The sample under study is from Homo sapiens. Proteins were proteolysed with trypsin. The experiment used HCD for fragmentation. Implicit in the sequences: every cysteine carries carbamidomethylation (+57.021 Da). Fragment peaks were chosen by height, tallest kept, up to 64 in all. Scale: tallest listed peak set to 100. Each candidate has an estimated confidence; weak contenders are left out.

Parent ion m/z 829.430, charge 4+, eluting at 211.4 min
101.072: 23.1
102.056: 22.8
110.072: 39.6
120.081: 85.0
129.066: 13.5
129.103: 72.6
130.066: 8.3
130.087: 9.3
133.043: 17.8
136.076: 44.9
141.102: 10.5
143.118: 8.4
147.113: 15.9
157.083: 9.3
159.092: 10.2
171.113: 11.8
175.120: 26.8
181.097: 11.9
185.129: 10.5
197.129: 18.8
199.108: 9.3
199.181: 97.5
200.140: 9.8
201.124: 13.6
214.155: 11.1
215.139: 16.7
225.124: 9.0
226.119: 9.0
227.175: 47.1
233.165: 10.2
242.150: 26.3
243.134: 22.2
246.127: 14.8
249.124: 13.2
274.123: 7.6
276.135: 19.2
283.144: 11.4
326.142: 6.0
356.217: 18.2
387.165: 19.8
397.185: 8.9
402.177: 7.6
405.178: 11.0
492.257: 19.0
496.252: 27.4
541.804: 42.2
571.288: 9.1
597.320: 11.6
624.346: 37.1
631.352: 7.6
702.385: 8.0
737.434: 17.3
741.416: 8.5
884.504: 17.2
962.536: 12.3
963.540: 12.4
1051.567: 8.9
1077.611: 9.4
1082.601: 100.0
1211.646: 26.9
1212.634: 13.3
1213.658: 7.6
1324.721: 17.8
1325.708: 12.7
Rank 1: LLEFQLALKDCEECIQLEPTFIKGYTR
Est. probability: 0.90
Mods: only the fixed ones
Chemical formula: C149H236N36O45S2
Species: Homo sapiens
Fragment annotation:
101.072: 23.1 imm Q
102.056: 22.8 imm E
110.072: 39.6 n/a
120.081: 85.0 imm F
129.066: 13.5 n/a
129.103: 72.6 n/a
130.066: 8.3 n/a
130.087: 9.3 n/a
133.043: 17.8 imm C(cam)
136.076: 44.9 imm Y
141.102: 10.5 n/a
143.118: 8.4 n/a
147.113: 15.9 n/a
157.083: 9.3 n/a
159.092: 10.2 n/a
171.113: 11.8 internal PT-CO
175.120: 26.8 y1
181.097: 11.9 internal PT-H2O
185.129: 10.5 internal LA
197.129: 18.8 n/a
199.108: 9.3 internal PT
199.181: 97.5 a2
200.140: 9.8 n/a
201.124: 13.6 n/a
214.155: 11.1 internal QL-CO
215.139: 16.7 internal LE-CO
225.124: 9.0 internal LE-H2O
226.119: 9.0 n/a
227.175: 47.1 b2
233.165: 10.2 n/a
242.150: 26.3 internal QL
243.134: 22.2 internal LE
246.127: 14.8 internal CI-CO
249.124: 13.2 internal TF
274.123: 7.6 internal CI
276.135: 19.2 internal FQ
283.144: 11.4 n/a
326.142: 6.0 n/a
356.217: 18.2 b3
387.165: 19.8 internal EFQ-H2O
397.185: 8.9 n/a
402.177: 7.6 n/a
405.178: 11.0 internal EFQ
492.257: 19.0 n/a
496.252: 27.4 y4
541.804: 42.2 y9++
571.288: 9.1 n/a
597.320: 11.6 y10-H2O++
624.346: 37.1 y5
631.352: 7.6 b5
702.385: 8.0 n/a
737.434: 17.3 y6
741.416: 8.5 n/a
884.504: 17.2 y7
962.536: 12.3 n/a
963.540: 12.4 n/a
1051.567: 8.9 n/a
1077.611: 9.4 n/a
1082.601: 100.0 y9
1211.646: 26.9 y10
1212.634: 13.3 n/a
1213.658: 7.6 n/a
1324.721: 17.8 y11
1325.708: 12.7 n/a